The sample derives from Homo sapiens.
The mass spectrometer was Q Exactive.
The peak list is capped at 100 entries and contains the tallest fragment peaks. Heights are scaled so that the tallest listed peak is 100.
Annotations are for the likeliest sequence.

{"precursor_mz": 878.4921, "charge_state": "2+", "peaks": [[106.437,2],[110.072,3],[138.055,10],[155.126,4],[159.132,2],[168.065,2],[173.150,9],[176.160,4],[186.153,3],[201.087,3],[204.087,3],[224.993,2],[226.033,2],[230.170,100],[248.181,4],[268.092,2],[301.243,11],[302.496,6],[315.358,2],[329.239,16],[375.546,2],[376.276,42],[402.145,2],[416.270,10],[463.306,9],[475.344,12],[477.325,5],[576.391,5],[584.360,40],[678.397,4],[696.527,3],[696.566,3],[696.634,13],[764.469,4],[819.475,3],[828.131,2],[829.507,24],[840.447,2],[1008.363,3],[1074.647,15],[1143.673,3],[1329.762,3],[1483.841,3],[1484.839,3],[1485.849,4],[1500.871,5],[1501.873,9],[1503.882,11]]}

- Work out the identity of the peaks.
  376.276 = y1 +K[TMT6plex] | 477.325 = y2 +T | 576.391 = y3 +V | 764.469 = y5 +TS | 1074.647 = y8 +PGR | 329.239 = b1 +[TMT6plex]-V | 416.270 = b2 +S | 1143.673 = y9-H3PO4 | 1329.762 = y11-H3PO4 | 584.360 = b4-H3PO4 | 301.243 = a1 | 829.507 = precursor-H3PO4++ | 230.170 = tag ion

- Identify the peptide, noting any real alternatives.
  [TMT6plex]-VSVS[Phospho]PGRTSVTK[TMT6plex]
Conf.: 0.99

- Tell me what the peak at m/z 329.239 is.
  mz=329.239; ion=b1; description=the first residue (V), charge 1+